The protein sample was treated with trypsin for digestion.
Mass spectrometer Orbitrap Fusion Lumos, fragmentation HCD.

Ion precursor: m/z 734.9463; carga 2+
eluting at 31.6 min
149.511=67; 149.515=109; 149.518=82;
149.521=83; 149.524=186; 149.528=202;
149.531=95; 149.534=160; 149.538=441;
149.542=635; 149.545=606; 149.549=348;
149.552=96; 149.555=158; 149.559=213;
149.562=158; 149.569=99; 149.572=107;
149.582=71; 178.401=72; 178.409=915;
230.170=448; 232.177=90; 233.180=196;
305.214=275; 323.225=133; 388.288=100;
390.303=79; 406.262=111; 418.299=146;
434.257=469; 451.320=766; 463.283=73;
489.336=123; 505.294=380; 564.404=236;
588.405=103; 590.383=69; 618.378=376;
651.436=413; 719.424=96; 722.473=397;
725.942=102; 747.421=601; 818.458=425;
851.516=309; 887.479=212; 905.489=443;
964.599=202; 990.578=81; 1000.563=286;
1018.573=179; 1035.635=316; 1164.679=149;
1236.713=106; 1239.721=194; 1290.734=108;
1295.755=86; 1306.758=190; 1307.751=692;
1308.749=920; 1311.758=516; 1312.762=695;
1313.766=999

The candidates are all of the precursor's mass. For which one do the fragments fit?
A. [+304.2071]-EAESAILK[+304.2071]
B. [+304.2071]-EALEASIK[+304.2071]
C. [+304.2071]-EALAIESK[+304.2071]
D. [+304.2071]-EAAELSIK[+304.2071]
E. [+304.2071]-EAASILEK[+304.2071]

Answer: B ([+304.2071]-EALEASIK[+304.2071]).

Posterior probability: 0.99
Assigned peaks: 451.32: y1, 564.40: y2, 651.44: y3, 722.47: y4, 851.52: y5, 964.60: y6, 1035.64: y7, 434.26: b1, 505.29: b2, 618.38: b3, 747.42: b4, 818.46: b5, 905.49: b6, 1018.57: b7, 887.48: b6-H2O, 1000.56: b7-H2O, 406.26: a1, 590.38: a3, 719.42: a4, 990.58: a7, 725.94: p-H2O 2+, 305.21: tag ion